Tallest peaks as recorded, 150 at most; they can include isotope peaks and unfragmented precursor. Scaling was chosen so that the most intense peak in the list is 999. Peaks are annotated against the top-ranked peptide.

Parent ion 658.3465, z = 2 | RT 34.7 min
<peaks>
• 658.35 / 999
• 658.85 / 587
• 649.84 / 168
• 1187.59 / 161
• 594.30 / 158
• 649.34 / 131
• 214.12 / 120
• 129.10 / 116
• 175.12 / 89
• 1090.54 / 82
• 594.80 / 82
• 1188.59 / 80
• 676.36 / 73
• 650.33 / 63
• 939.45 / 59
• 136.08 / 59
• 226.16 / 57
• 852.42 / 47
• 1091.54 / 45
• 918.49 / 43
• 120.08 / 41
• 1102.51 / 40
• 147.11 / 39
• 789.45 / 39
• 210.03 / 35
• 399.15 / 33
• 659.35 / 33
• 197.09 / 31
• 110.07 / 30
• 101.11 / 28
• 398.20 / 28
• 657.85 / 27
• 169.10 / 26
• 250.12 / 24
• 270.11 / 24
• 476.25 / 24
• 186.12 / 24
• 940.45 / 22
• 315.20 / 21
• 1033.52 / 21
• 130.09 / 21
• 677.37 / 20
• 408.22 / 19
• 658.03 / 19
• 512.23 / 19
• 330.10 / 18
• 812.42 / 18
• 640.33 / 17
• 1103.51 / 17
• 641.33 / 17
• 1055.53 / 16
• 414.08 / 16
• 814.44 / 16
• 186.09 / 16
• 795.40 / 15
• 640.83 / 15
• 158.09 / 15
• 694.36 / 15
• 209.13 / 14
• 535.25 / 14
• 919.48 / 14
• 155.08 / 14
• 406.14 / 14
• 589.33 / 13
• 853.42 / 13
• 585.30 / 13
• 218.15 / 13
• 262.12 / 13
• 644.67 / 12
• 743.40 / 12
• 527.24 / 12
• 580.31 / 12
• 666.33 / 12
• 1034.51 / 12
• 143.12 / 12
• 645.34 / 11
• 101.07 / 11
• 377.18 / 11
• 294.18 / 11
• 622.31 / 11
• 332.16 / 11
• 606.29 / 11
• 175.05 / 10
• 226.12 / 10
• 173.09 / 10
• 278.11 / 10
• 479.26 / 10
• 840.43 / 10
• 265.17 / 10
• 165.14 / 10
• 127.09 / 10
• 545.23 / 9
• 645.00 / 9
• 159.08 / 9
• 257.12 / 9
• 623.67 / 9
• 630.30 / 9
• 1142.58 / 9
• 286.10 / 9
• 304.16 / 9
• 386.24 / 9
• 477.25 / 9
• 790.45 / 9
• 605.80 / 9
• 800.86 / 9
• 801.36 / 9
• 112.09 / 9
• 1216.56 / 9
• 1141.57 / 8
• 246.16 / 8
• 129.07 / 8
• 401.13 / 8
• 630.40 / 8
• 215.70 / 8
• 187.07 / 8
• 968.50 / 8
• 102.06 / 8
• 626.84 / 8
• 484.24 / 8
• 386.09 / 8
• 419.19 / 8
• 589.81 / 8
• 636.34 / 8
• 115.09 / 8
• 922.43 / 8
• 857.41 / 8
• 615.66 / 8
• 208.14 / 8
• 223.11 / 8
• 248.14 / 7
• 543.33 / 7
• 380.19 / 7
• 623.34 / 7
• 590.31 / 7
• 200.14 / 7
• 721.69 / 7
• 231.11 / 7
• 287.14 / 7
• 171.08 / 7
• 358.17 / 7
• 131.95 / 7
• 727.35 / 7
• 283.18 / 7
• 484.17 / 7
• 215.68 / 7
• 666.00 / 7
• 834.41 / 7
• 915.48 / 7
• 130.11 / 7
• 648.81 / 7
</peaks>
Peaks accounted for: 175.12 y1 +R | 304.16 y2 +E | 476.25 y4 +TA | 589.33 y5 +I | 676.36 y6 +S | 789.45 y7 +I | 918.49 y8 +E | 1033.52 y9 +D | 1090.54 y10 +G | 1187.59 y11 +P | 594.30 y11++ | 226.16 b2 +KP | 283.18 b3 +G | 398.20 b4 +D | 527.24 b5 +E | 640.33 b6 +I | 1141.57 b11 | 158.09 y1-NH3 | 287.14 y2-NH3 | 358.17 y3-NH3 | 585.30 y11-H2O++ | 208.14 b2-H2O | 209.13 b2-NH3 | 265.17 b3-H2O | 380.19 b4-H2O | 101.11 a1 | 649.34 precursor-H2O++ | 649.84 precursor-NH3++ | 658.35 precursor++ | 127.09 int PG-CO | 155.08 int PG | 173.09 int TA | 270.11 int PGD | 399.15 int PGDE | 512.23 int PGDEI | 102.06 E immonium | 112.09 R-NH3 immonium | 477.25 y4 iso1 | 594.80 y11++ iso1 | 650.33 precursor-NH3++ iso1 | 658.85 precursor++ iso1 | 659.35 precursor++ iso2 | 677.37 y6 iso1 | 790.45 y7 iso1 | 1034.51 y9 iso1 | 1091.54 y10 iso1 | 1142.58 b11 iso1 | 1188.59 y11 iso1
Suggested sequence: KPGDEISITAER (confident)
Mods: none
Chemical formula: C55H94N16O21
Backbone bonds with an ion: 10 of 11
Organism: Ectocarpus siliculosus
Residues whose order the peaks leave open: T9-A10
Likely co-fragmented peptide: VNYSGTNTANFK, 2+, precursor 658.32. Ions: 147.11 y1 | 214.12 b2 | 294.18 y2 | 377.18 b3 | 408.22 y3 | 479.26 y4 | 580.31 y5 | 694.36 y6 | 795.40 y7 | 852.42 y8 | 939.45 y9 | 1102.51 y10 | 1216.56 y11

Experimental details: The sample analysed here came from Ectocarpus siliculosus. The protease here was trypsin. Mass spectrometer Q Exactive HF-X, fragmentation HCD.